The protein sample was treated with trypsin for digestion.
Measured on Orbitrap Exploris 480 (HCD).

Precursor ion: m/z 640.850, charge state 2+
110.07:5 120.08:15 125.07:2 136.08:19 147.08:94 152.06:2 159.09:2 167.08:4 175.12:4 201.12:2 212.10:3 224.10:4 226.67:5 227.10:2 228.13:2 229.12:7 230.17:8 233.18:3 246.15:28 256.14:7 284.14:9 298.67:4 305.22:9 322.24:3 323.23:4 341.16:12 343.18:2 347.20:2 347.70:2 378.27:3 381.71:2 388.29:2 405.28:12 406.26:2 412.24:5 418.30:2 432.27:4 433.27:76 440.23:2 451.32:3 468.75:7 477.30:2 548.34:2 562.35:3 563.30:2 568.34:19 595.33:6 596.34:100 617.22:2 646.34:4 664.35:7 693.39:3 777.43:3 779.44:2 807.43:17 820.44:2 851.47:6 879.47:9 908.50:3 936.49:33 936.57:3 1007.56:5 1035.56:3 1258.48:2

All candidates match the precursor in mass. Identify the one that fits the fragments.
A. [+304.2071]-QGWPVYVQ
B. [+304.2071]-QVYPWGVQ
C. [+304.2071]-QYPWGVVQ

[+304.2071]-QYPWGVVQ, candidate C. Series b and y, matched ions: 4 for A, 4 for B and 8 for C.

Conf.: 0.99
Matched peaks:
136.08,imm(Y)
147.08,y1
159.09,imm(W)
228.13,y2-18
229.12,y2-17
246.15,y2
256.14,int. PW-28
284.14,int. PW
305.22,tag ion
341.16,int. PWG
343.18,int. WGV
405.28,a1
433.27,b1
440.23,int. PWGV
568.34,a2
596.34,b2
693.39,b3
851.47,a4
879.47,b4
908.50,a5
936.49,b5
1007.56,a6
1035.56,b6